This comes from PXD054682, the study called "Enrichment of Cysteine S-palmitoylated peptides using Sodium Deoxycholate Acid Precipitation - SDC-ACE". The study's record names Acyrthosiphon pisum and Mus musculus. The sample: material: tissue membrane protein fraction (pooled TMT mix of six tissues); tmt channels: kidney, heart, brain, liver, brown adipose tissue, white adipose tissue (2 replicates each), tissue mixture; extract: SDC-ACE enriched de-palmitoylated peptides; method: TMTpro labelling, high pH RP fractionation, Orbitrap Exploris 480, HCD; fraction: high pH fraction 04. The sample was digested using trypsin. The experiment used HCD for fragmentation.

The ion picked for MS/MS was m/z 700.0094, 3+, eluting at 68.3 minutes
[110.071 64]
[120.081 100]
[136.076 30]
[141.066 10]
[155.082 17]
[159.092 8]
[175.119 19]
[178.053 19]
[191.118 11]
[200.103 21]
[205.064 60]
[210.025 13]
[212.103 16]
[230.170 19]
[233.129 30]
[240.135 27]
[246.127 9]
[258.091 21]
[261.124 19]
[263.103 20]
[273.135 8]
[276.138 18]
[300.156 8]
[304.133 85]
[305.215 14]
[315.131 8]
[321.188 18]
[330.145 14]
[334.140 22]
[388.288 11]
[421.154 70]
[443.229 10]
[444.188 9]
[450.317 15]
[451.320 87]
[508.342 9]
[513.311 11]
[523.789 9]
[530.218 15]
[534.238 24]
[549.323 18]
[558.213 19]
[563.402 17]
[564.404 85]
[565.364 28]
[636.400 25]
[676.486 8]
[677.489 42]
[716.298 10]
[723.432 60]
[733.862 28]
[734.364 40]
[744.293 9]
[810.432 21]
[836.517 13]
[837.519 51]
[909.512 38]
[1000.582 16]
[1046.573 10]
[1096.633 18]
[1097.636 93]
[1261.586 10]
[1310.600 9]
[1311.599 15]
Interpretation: AGAFDAVPC[Carbamidomethyl]YHWSAGGK[TMTpro] (99%)
Modified residues: carbamidomethylation on C9 and a TMTpro tag on K17; Chemical formula: C89[13C]7H137N23[15N]2O26S; Matched intensity: 42%; Bond coverage: 9 of 16; Species: Mus musculus; Order taken from the database: A1-A3, F4-V7, P8-Y10
Ion assignments: immonium F (120.081), y1 (451.320), int. PC[Carbamidomethyl]Y (421.154), immonium H (110.071), y5 (723.432), y10++ isotope (734.364), y6 (909.512), immonium Y (136.076), y10++ (733.862), y3 (565.364), y4 (636.400), int. AFD (334.140), b3 (200.103), int. PC[Carbamidomethyl]YH (558.213), tag ion (305.215), y7 (1046.573), int. PC[Carbamidomethyl]YHW (744.293), b5-H2O (444.188), y7++ (523.789), y2 (508.342), immonium W (159.092)